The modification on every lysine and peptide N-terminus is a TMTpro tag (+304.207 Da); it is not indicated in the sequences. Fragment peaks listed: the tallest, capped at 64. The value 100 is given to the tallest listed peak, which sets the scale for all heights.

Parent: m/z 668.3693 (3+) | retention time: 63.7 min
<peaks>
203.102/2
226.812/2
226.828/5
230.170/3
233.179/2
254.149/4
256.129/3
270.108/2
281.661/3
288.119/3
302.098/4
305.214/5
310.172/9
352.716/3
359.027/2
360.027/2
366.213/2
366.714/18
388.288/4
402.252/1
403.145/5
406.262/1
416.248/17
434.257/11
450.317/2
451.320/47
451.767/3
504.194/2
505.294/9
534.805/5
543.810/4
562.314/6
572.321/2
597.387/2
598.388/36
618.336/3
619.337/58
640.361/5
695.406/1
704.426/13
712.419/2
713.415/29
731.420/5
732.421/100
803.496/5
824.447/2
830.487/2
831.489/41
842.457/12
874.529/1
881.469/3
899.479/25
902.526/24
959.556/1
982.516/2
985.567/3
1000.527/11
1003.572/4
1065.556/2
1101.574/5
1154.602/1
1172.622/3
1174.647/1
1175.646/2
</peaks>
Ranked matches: {"EQGLVATTGEDFK": "99%"}
Chemical formula: C76[13C]14H145N17[15N]4O29 | Error: -0.4 ppm | Backbone bonds with an ion: 12 of 12 | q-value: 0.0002 | Source protein: Arginine N-succinyltransferase (astA, Q6MRF7) | Location: 288-300 | Organism: Bdellovibrio bacteriovorus | Observed mass: 2002.086 Da
Ions assigned: 203.102 -> int TT, 270.108 -> int TGE-H2O, 288.119 -> int TGE, 302.098 -> int GED, 305.214 -> whole tag, 403.145 -> int TGED, 406.262 -> a1, 434.257 -> b1, 451.320 -> y1, 562.314 -> b2, 598.388 -> y2, 619.337 -> b3, 695.406 -> y3-H2O, 704.426 -> a4, 713.415 -> y3, 732.421 -> b4, 803.496 -> a5, 824.447 -> y4-H2O, 831.489 -> b5, 842.457 -> y4, 874.529 -> a6, 881.469 -> y5-H2O, 899.479 -> y5, 902.526 -> b6, 982.516 -> y6-H2O, 985.567 -> b7-H2O, 1000.527 -> y6, 1003.572 -> b7, 1101.574 -> y7, 1154.602 -> y8-H2O, 1172.622 -> y8

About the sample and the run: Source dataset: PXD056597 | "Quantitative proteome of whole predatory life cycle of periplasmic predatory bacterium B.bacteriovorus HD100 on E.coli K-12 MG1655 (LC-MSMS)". Taxon: Bdellovibrio bacteriovorus HD100. Sample details: strain: HD100 and K-12 MG1655; material: cell pellet; genotype: wild type; medium: Ca/HEPES buffer. The protein sample was treated with trypsin for digestion. Tandem mass spectra were obtained on Orbitrap Fusion Lumos.